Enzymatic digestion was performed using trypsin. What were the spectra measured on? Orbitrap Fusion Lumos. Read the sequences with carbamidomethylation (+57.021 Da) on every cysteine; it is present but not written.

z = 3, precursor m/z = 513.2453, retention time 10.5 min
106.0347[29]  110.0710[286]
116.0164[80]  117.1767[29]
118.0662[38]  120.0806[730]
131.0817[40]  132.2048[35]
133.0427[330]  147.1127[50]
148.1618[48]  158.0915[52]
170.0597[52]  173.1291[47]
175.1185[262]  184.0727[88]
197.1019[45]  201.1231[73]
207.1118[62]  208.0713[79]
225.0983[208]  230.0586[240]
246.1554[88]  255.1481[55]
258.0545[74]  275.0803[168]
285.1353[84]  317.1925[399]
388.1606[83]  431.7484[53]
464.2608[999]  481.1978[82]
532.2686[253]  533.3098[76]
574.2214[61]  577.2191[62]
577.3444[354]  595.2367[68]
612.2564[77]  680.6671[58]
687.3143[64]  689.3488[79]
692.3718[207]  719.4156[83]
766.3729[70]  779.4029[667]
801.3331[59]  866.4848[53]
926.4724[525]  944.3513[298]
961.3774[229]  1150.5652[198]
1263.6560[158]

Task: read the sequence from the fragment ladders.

The neutral mass of the precursor (m/z 513.2453, 3+) is 1536.714 Da.

Stepping through the y ions from the C-terminus, beginning from water plus a proton (19.018):
y1 175.1185: +156.1007 = R
y2 246.1554: +71.0369 = A
y3 317.1925: +71.0371 = A
y4 464.2608: +147.0683 = F
y5 577.3444: +113.0836 = L/I
y6 692.3718: +115.0274 = D
y7 779.4029: +87.0311 = S
y8 926.4724: +147.0695 = F
y10 1150.5652: +224.0928 = a gap that fits H + S (order open)
y11 1263.6560: +113.0908 = L/I
Last y ion to whole peptide (MH+): 274.07 = a gap that fits C(+57.02) + N (order open)

b-ion series, N-terminus onward, starting at 1.007 (a proton):
b2 275.0803: +274.0730 = a gap that fits C(+57.02) + N (order open)
b3 388.1606: +113.0803 = L/I
b5 612.2564: +224.0958 = a gap that fits H + S (order open)
b? 961.3774: +349.1210 = residues left unassigned

Putting the steps together: [gap 274.0730]L[gap 224.0958]FSDLFAAR. This is not a full sequence. L = Leu or Ile.

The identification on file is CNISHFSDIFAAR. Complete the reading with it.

C(cam)N accounts for the 274.0730 gap (calc. 274.074).
SH accounts for the 224.0958 gap (calc. 224.091).
The peptide's calculated mass is 1536.714 Da.

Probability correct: 0.99
Peak assignments:
175.1185	y1
246.1554	y2
317.1925	y3
464.2608	y4
577.3444	y5
692.3718	y6
779.4029	y7
926.4724	y8
532.2686	y9^2
1150.5652	y10
1263.6560	y11
689.3488	y12^2
275.0803	b2
388.1606	b3
612.2564	b5
961.3774	b8
481.1978	b8^2
158.0915	y1-NH3
258.0545	b2-NH3
944.3513	b8-NH3
133.0427	a1
173.1291	internal IS-CO
197.1019	internal SH-CO
201.1231	internal IS
225.0983	internal SH
285.1353	internal HF
110.0710	immonium H
120.0806	immonium F